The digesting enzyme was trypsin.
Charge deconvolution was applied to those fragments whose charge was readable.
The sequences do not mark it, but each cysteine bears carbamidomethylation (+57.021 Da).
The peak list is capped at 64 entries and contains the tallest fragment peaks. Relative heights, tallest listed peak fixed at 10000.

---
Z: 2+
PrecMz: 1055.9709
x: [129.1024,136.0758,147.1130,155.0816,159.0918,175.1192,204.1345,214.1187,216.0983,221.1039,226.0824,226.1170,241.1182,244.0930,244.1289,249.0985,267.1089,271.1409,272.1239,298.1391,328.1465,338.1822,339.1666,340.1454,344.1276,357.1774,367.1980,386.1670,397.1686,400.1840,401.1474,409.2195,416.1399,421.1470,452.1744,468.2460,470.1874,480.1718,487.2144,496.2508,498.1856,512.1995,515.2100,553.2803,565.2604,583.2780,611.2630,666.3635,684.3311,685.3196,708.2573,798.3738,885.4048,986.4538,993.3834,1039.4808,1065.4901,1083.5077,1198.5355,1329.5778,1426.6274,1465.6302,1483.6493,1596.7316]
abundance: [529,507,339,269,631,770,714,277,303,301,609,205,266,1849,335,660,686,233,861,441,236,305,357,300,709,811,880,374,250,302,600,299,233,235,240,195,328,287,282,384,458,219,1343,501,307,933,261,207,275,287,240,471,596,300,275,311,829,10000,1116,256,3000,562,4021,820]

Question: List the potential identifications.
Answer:
#1 DGVNELGPMDPTSNTSSAYR [0.99]

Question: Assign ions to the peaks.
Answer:
- 175.1192: y1
- 338.1822: y2
- 409.2195: y3
- 496.2508: y4
- 583.2780: y5
- 684.3311: y6
- 798.3738: y7
- 885.4048: y8
- 986.4538: y9
- 1083.5077: y10
- 1198.5355: y11
- 1329.5778: y12
- 1426.6274: y13
- 1483.6493: y14
- 1596.7316: y15
- 272.1239: b3
- 386.1670: b4
- 515.2100: b5
- 685.3196: b7
- 1065.4901: y10-18
- 1465.6302: y14-18
- 498.1856: b5-17
- 611.2630: b6-17
- 244.1289: a3
- 487.2144: a5
- 155.0816: internal GP
- 214.1187: internal VN
- 216.0983: internal NT
- 226.0824: internal NE-18
- 244.0930: internal NE
- 271.1409: internal GVN
- 339.1666: internal NEL-18
- 344.1276: internal PMD
- 357.1774: internal NEL
- 400.1840: internal GVNE
- 401.1474: internal GPMD
- 136.0758: immonium Y

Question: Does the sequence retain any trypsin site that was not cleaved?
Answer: No site was missed.

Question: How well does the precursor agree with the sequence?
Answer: The m/z should be 1055.9709 in theory, so the error is 0.0 ppm.

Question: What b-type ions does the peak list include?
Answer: b3, b4, b5 and b7.

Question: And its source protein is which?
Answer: Protein Red (LOC118274850, A0A9R0EXP3, Spodoptera frugiperda), residues 98 to 117 (shared; other genes: 1).